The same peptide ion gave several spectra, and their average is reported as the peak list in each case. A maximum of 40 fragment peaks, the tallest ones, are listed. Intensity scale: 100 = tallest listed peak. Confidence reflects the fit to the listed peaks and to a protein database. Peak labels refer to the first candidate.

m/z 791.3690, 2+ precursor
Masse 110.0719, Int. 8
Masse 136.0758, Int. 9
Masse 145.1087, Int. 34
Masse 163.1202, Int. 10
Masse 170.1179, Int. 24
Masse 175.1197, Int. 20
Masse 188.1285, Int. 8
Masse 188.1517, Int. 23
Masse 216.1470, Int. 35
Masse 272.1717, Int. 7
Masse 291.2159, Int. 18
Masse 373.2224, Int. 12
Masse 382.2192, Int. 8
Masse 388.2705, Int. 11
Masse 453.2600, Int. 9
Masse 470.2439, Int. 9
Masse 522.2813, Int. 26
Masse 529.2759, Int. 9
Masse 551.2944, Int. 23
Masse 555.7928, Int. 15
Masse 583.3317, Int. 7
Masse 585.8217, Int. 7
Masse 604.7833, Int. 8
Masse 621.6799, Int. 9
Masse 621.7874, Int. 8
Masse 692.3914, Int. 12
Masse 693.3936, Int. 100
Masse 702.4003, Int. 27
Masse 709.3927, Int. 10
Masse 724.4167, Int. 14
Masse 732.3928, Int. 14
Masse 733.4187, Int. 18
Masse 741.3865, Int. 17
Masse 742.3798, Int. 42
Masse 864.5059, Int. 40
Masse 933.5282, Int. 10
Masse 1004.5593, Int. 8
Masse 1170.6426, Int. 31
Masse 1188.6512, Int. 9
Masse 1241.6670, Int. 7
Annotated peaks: 175.1197 [y1] | 470.2439 [y4] | 583.3317 [y5] | 864.5059 [y8] | 216.1470 [b1] | 933.5282 [y9-H3PO4] | 1004.5593 [y10-H3PO4] | 382.2192 [b3-H3PO4] | 453.2600 [b4-H3PO4] | 188.1517 [a1] | 742.3798 [precursor-H3PO4(2+)] | 110.0719 [imm. H] | 145.1087 [intact tag]
Match: (+144.10)-APS(+79.97)AS(+79.97)PLAIHASR - 99%
Calculated monoisotopic mass: 1580.7235 Da
Intensity explained: 35%
Cleavages seen: 5 of 12
Organism: Mus musculus
Order taken from the database: P2-S5, P6-A8, H10-S12

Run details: The material is from Mus musculus. The fragments were produced by HCD.